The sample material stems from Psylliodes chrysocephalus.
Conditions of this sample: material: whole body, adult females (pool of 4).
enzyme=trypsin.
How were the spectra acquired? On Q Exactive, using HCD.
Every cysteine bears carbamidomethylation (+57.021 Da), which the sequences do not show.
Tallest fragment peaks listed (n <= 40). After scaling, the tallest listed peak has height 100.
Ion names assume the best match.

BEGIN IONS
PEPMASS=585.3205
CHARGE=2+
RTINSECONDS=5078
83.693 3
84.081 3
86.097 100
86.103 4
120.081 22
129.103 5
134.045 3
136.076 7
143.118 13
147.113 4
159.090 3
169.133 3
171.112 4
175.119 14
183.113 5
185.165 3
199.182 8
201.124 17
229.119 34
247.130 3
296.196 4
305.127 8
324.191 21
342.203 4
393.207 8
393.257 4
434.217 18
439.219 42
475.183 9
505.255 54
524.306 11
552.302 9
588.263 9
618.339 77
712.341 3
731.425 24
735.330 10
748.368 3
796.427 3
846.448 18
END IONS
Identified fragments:
* 175.119 = y1
* 434.217 = y3
* 505.255 = y4
* 618.339 = y5
* 731.425 = y6
* 846.448 = y7
* 324.191 = b3
* 439.219 = b4
* 552.302 = b5
* 183.113 = a2
* 296.196 = a3
* 524.306 = a5
* 201.124 = LD-CO internal
* 229.119 = LD internal
* 342.203 = LDI internal
* 86.097 = immonium L/I
Rank 1: [Gln->pyro-Glu]-QVLDILACVR
Reliability: 99%
Lower-ranked matches: n/a
Modifications: cyclisation to pyroglutamate on the N-terminus; Formula: C51H88N14O15S; Intensity explained: 76%; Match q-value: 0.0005; Source protein: Deoxyribonuclease TATDN1 (PSYICH_LOCUS12884, A0A9P0GG41); Residues: 272-281